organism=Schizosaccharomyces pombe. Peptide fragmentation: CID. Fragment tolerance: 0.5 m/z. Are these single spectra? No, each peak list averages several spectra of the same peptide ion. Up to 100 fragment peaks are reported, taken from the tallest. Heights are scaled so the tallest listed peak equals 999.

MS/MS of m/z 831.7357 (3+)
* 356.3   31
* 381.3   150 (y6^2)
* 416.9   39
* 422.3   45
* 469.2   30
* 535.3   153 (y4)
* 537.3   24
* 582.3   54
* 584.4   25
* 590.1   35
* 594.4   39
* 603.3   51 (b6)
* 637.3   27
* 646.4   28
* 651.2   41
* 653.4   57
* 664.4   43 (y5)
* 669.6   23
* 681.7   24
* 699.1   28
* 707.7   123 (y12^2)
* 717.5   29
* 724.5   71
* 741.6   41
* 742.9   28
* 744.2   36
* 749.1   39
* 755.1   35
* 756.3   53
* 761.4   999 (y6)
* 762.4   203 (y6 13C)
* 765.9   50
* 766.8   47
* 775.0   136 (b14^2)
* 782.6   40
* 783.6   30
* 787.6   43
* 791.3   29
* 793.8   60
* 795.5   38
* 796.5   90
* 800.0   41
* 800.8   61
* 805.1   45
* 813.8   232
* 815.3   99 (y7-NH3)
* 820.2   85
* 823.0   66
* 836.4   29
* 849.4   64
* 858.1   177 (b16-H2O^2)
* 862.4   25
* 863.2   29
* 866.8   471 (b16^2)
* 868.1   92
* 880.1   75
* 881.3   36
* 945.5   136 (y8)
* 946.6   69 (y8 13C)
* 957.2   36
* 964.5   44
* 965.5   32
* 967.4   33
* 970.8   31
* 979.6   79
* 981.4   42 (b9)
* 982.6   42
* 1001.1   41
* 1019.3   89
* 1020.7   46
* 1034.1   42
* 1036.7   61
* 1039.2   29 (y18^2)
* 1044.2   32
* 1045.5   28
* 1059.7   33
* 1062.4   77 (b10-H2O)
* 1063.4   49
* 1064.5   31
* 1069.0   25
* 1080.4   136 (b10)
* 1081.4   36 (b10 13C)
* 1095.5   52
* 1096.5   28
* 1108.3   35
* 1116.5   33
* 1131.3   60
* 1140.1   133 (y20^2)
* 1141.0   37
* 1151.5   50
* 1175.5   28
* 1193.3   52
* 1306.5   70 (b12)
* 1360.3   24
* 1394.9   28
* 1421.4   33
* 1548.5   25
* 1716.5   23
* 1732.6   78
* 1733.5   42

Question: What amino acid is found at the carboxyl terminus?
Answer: It is arginine (R).

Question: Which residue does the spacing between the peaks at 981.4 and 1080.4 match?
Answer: Peak-to-peak difference 99.0; matches valine (V), residue mass 99.1.

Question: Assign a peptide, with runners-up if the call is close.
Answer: DVSDGENYTVLLNQLAPELC(+57.02)SR
Chance of being right: 0.99

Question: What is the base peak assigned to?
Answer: m/z 761.4 = y6; the last 6 residues (PELCSR), charge 1+.

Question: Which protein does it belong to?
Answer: Fimbrin (fim1, O59945), residues 290 to 311.